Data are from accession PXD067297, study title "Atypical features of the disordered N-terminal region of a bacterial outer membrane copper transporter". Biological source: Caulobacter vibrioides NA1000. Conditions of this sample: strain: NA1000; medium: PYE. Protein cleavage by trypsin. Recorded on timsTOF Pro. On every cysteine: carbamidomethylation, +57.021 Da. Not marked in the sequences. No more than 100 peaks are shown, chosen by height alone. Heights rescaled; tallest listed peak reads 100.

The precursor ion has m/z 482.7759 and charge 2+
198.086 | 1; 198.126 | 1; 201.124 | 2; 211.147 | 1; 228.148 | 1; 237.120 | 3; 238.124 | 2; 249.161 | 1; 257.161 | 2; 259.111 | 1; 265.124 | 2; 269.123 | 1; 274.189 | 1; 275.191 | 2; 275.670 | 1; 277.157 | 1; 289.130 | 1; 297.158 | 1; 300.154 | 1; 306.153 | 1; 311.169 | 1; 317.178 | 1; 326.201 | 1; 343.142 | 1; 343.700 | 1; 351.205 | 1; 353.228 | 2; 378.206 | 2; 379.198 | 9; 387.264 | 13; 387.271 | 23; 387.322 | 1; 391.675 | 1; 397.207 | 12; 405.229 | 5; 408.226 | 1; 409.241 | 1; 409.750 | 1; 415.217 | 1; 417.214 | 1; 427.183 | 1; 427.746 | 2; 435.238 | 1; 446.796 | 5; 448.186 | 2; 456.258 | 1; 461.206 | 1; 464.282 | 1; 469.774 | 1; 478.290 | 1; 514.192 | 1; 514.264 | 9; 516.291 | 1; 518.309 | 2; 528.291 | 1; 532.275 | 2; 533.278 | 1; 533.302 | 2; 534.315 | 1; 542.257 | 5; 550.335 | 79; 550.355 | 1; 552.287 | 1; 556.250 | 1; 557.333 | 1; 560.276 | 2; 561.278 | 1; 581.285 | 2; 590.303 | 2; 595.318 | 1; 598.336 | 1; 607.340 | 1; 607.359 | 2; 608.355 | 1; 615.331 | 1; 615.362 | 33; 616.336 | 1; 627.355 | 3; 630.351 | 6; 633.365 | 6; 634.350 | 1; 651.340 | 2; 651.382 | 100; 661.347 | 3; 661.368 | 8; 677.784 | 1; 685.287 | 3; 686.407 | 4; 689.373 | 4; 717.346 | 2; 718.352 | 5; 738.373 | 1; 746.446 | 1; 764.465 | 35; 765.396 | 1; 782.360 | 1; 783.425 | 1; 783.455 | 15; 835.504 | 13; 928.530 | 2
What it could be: {"EALTYIVR": 0.99}
Formula: C44H73N11O13
Explained intensity: 56%
Cleavages seen: 6 of 7
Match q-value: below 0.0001
Measured neutral mass: 963.537 Da
Stretches of unproven order: V7-R8
Interpreted peaks: y2 at 274.19; y3 at 387.27; y4 at 550.34; y4++ at 275.67; y5 at 651.38; y6 at 764.47; y7 at 835.50; b4 at 415.22; y2-NH3 at 257.16; y4-NH3 at 533.30; y5-H2O at 633.37; y5-NH3 at 634.35; b4-H2O at 397.21; b5-H2O at 560.28; b5-H2O M+1 at 561.28